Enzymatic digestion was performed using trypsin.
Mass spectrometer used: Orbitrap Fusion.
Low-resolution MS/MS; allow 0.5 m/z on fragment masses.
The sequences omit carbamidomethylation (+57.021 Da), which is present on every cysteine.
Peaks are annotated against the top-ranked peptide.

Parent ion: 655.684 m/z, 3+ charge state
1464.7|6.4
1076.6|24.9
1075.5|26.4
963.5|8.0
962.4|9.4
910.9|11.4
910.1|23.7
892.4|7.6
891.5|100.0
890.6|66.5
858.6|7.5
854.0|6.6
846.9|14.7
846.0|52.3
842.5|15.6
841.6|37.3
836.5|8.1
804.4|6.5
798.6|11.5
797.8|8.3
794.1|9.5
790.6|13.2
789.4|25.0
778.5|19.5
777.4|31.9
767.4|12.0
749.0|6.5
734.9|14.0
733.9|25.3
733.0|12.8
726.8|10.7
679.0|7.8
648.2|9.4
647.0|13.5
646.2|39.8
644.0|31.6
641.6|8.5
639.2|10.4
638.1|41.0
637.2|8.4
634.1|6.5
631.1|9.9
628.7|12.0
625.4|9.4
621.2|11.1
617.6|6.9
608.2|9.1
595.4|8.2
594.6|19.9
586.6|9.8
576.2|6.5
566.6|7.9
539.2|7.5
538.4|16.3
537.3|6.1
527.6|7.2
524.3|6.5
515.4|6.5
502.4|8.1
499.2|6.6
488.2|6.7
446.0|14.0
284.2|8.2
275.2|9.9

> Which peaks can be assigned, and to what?
y2 275.2, b3 284.2, y7^2+ 446.0, b5 499.2, y8^2+ 502.4, b10^2+ 538.4, y9^2+ 566.6, b13^2+ 733.0, y12^2+ 733.9, y6 777.4, y6 13C 778.5, y13^2+ 797.8, y14^2+ 841.6, b15^2+ 846.0, y7 890.6, y15^2+ 891.5, b16^2+ 910.1, b9 962.4, b10 1075.5, b13 1464.7

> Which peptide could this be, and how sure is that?
AIVSQYGDQIIEM(+15.99)LLQK 0.99

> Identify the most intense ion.
m/z 891.5 is y15^2+: the last 15 residues (VSQYGDQIIEMLLQK), charge 2+.

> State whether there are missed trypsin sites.
None present.